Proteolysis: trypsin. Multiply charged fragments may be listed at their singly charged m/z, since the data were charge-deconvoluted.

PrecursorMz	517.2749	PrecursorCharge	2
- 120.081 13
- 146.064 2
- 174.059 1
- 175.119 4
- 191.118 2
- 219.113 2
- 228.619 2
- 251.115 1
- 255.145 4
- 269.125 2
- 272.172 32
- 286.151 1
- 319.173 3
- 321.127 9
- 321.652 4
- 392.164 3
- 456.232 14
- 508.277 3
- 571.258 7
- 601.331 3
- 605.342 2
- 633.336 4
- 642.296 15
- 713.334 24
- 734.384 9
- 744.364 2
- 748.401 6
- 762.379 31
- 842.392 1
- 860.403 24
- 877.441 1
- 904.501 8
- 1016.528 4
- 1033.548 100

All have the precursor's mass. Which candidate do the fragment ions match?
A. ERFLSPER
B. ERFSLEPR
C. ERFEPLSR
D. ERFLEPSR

ERFSLEPR, option B. Ion types: b and y; matched: 6 for A, 8 for B, 5 for C and 5 for D.

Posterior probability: 0.99
Ion assignments: parent+ at 1033.548 | y(2)+ at 272.172 | b(6)+ at 762.379 | imm(F) at 120.081 | a(6)+ at 734.384 | y(7)+ at 904.501 | y(6)+ at 748.401 | y(2)-NH3+ at 255.145 | b(5)+ at 633.336 | y(1)+ at 175.119 | y(5)+ at 601.331 | b(6)-H2O+ at 744.364 | b(2)-NH3+ at 269.125 | a(5)+ at 605.342 | b(2)+ at 286.151